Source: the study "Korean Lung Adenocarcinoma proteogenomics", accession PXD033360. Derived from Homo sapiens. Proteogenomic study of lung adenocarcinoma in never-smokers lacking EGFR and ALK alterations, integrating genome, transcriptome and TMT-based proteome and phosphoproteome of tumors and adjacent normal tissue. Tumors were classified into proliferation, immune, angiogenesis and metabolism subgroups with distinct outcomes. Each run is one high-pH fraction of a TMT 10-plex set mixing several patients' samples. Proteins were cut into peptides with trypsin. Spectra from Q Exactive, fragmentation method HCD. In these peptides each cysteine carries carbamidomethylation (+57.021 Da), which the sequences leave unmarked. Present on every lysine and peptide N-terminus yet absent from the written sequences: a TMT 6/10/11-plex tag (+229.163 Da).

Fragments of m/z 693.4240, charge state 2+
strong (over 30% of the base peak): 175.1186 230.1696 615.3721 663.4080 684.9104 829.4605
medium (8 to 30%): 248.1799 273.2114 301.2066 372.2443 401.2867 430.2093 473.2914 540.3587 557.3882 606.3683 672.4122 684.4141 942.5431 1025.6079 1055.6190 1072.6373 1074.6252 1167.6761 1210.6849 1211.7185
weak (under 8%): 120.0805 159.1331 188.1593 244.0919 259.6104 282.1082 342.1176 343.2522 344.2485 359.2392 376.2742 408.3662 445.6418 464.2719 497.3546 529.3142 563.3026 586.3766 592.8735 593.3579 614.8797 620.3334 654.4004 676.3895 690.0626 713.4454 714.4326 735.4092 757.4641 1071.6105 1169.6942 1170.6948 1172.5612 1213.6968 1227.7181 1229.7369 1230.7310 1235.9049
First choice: AATLQDIIRR - very high, 99%
Modifications: only the fixed ones | Theoretical neutral mass: 1384.8353 Da | Explained intensity: 58% | Bond coverage: 9 of 9 | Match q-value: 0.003 | Precursor neutral mass: 1384.833 Da | Peptide ends: one end was not made by the enzyme | Residues whose order the peaks leave open: none
Explained peaks: y1 at 175.1186; tag ion at 230.1696; internal QD at 244.0919; a1 at 273.2114; b1 at 301.2066; a2 at 344.2485; b2 at 372.2443; b3 at 473.2914; y4-NH3 at 540.3587; y4 at 557.3882; b4 at 586.3766; b9 2+ at 606.3683; y5-H2O at 654.4004; y5 at 672.4122; p-H2O 2+ at 684.4141; p-NH3 2+ at 684.9104; b5 at 714.4326; b6 at 829.4605; b7 at 942.5431; b8 at 1055.6190; b9 at 1211.7185